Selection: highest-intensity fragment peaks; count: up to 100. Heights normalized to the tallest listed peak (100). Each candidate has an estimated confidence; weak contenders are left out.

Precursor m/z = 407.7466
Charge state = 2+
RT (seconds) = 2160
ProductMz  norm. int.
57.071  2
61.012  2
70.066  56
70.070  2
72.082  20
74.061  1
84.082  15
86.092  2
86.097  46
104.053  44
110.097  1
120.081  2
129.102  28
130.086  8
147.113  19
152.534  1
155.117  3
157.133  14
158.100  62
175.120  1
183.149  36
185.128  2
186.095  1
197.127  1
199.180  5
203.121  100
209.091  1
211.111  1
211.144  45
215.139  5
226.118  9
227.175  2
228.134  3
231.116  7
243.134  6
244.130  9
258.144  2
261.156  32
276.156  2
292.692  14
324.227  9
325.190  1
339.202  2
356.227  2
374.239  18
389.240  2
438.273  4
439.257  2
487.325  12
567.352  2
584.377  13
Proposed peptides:
  MVPLLNK: very high
Modified residues: none
Formula: C37H67N9O9S
Matched intensity: 81%
Bond coverage: 5 of 6
Protein: Junction plakoglobin (JUP, P14923)
Location: 273-279
Stretches of unproven order: M1-V2
What each peak is: 70.066 -> Imm-P; 72.082 -> Imm-V; 84.082 -> Imm-K-NH3; 86.097 -> Imm-L/I; 104.053 -> Imm-M; 129.102 -> y1-H2O; 130.086 -> y1-NH3; 147.113 -> y1; 183.149 -> internal-PL-CO; 197.127 -> internal-VP; 199.180 -> internal-LL-CO; 203.121 -> a2; 211.144 -> internal-PL; 227.175 -> internal-LL; 228.134 -> internal-LN; 231.116 -> b2; 244.130 -> y2-NH3; 261.156 -> y2; 292.692 -> y5++; 324.227 -> internal-PLL; 356.227 -> y3-H2O; 374.239 -> y3; 438.273 -> internal-PLLN; 487.325 -> y4; 567.352 -> y5-NH3; 584.377 -> y5

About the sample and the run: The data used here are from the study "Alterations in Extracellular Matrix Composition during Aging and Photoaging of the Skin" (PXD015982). The sample analysed here came from Homo sapiens. Conditions of this sample: material: skin, inner arm (sun-protected); extract: cellular fraction (NaCl/CHAPS). The enzyme used for digestion was trypsin. Source instrument: LTQ Orbitrap Velos.